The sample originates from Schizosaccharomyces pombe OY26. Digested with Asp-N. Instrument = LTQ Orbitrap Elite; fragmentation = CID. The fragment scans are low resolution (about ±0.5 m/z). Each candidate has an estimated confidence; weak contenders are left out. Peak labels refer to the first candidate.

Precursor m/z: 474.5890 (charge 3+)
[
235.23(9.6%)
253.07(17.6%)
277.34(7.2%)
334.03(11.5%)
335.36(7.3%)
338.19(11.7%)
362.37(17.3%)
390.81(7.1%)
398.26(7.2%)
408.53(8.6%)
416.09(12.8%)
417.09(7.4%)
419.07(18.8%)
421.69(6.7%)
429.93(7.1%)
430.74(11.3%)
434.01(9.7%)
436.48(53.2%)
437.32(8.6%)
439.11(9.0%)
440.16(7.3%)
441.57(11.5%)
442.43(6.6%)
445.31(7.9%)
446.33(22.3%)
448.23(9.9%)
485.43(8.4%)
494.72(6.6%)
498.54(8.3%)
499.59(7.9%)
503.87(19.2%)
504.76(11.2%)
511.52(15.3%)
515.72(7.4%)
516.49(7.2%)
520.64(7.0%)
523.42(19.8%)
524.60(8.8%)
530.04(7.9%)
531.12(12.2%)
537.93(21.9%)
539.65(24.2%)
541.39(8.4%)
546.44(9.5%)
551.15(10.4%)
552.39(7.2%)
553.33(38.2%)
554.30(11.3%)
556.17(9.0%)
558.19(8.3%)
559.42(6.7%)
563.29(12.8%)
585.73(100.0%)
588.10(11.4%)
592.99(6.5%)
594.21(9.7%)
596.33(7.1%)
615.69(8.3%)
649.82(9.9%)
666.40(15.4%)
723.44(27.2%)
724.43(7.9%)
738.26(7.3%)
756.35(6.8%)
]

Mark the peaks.
- b2, 253.07
- y2, 338.19
- y6++ or b10+++, 362.37
- b3, 416.09
- y11+++, 436.48
- y3-H2O, 448.23
- y9++, 503.87
- y4, 553.33
- y4 iso1, 554.30
- y10++, 585.73
- y5, 666.40
- y6, 723.44
- y6 iso1, 724.43
- b7, 756.35

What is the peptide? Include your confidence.
DHYAVLGLSKYR [high]

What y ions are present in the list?
y2, y4, y5, y6, y9, y10 and y11.

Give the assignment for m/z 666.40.
The peak at m/z 666.40 is the ion y5, which here means the last 5 residues (LSKYR), charge 1+.